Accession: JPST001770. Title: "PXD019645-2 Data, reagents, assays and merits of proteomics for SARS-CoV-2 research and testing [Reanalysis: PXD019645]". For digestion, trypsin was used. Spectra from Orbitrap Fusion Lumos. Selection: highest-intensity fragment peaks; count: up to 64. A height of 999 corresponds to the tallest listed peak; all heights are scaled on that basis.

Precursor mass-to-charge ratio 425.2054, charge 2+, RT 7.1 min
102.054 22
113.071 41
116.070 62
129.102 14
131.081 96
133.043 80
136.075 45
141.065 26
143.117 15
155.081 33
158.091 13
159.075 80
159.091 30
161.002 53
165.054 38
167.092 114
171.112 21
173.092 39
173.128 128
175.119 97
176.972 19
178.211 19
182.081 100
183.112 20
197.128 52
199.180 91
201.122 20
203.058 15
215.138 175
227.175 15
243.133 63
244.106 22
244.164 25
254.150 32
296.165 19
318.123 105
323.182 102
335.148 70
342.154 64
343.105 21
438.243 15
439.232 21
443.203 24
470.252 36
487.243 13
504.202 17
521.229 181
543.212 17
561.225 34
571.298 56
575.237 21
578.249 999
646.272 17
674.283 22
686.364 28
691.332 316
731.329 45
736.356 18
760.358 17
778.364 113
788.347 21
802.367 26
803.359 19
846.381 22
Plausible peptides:
* ASLGWC(cam)R [secure]
Modified residues: carbamidomethylation on C6
Formula: C36H56N12O10S
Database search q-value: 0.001
Marked peaks: 131.081 a2, 133.043 imm. C(cam), 141.065 b2-H2O, 143.117 internal LG-CO, 158.091 y1-NH3, 159.075 b2, 159.091 imm. W, 171.112 internal LG, 173.128 internal SL-CO, 175.119 y1, 183.112 internal SL-H2O, 201.122 internal SL, 244.106 internal GW, 244.164 a3, 254.150 b3-H2O, 318.123 y2-NH3, 335.148 y2, 504.202 y3-NH3, 521.229 y3, 561.225 y4-NH3, 578.249 y4, 691.332 y5, 760.358 y6-H2O, 778.364 y6